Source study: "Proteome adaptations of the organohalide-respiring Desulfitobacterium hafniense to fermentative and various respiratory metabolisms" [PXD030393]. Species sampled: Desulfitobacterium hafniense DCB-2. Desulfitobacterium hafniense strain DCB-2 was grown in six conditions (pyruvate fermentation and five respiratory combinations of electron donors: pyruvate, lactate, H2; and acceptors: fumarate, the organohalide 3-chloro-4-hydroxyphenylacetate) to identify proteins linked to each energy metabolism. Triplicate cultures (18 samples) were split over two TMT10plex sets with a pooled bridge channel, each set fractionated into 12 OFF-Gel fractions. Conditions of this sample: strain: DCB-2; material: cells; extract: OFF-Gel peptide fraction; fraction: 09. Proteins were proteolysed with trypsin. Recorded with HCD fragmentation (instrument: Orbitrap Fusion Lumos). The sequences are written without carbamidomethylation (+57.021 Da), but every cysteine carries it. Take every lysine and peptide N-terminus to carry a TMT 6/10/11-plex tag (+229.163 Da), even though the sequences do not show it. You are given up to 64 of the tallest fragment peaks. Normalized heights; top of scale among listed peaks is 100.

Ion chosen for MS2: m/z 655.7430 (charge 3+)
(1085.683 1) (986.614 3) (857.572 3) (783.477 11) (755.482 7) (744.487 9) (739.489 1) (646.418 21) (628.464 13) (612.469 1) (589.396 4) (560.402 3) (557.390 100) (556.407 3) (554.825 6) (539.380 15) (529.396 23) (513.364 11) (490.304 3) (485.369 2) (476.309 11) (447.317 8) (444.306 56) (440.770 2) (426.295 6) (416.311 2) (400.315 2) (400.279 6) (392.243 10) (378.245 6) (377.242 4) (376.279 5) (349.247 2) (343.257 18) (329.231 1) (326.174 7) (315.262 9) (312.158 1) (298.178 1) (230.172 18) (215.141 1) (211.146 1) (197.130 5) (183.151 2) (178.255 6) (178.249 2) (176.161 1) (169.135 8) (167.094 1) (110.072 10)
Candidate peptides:
* FVIGHPVEISPLAK (confidence 0.99)
Calculated mass: 1964.1865 Da
Precursor error: +10.5 ppm
Matched intensity: 33%
Cleavages seen: 13 of 13
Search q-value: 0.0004
Fragment annotation:
immonium H	110.072
tag ion	230.172
internal ISP	298.178
internal PVE	326.174
y4++	329.231
a1	349.247
y1	376.279
b1	377.242
b5++	392.243
b6++	440.770
y2	447.317
b2	476.309
b7++	490.304
b8++	554.825
y3	560.402
b3	589.396
b4	646.418
y5	744.487
a5	755.482
b5	783.477
y6	857.572
y7	986.614
y8	1085.683